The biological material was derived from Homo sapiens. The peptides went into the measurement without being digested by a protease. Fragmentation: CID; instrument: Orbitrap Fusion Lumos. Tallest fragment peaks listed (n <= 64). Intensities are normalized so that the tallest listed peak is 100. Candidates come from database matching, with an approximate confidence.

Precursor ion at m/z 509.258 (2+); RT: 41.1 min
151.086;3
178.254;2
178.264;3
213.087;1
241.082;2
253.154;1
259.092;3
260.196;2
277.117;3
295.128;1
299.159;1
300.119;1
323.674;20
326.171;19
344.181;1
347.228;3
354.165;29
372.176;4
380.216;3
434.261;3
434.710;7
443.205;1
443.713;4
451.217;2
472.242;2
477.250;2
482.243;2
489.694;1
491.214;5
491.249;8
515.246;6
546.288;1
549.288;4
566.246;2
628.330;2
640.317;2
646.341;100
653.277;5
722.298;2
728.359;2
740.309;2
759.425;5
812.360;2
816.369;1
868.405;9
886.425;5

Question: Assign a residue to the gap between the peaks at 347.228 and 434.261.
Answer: Observed 87.033, residue mass 87.032, matched to serine (S).

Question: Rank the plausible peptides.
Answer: EEIPDSSKI (firm, 99%)

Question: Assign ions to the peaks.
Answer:
260.196: y2
347.228: y3
434.261: y4
549.288: y5
646.341: y6
323.674: y6++
759.425: y7
380.216: y7++
259.092: b2
372.176: b3
443.713: b8++
628.330: y6-H2O
241.082: b2-H2O
354.165: b3-H2O
451.217: b4-H2O
566.246: b5-H2O
653.277: b6-H2O
740.309: b7-H2O
868.405: b8-H2O
434.710: b8-H2O++
344.181: a3
213.087: int. PD
300.119: int. PDS
326.171: int. IPD
515.246: int. PDSSK

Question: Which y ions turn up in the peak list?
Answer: y2, y3, y4, y5, y6 and y7.